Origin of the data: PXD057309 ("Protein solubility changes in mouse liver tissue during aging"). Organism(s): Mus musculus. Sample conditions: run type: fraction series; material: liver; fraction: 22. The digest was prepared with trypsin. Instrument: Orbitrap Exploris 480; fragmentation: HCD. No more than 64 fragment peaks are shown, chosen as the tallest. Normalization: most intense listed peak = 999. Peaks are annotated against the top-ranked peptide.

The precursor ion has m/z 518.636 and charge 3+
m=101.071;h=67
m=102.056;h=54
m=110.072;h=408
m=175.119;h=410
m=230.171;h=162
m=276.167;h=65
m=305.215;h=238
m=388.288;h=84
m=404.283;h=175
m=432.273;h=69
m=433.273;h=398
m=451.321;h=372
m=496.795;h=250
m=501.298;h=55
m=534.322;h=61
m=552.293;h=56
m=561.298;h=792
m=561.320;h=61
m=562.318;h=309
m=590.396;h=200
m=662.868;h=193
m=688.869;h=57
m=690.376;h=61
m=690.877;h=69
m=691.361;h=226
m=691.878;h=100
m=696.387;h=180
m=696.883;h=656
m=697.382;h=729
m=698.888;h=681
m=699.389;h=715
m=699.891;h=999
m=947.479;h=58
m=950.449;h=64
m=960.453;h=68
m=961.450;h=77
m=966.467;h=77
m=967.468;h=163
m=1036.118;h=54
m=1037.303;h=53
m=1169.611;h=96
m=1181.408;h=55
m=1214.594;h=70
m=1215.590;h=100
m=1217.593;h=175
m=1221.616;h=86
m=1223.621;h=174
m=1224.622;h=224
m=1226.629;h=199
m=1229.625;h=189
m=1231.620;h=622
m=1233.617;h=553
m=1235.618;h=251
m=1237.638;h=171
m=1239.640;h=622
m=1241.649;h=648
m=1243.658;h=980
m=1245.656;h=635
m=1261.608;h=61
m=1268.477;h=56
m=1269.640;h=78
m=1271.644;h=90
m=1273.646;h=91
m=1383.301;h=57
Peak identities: 451.321: y1, 432.273: y4++, 496.795: y5++, 561.320: y6++, 433.273: b1, 562.318: b2, 691.361: b3, 947.479: b5, 552.293: b6++, 590.396: y2-NH3, 534.322: a2, 101.071: immonium Q, 102.056: immonium E, 305.215: tag ion
Top candidate: [TMTpro]-QEEQQRK[TMTpro] (confidence 90%)
Mods: a TMTpro tag on the N-terminus and a TMTpro tag on K7 | Theoretical neutral mass: 1552.8818 Da | Bond coverage: 5 of 6 | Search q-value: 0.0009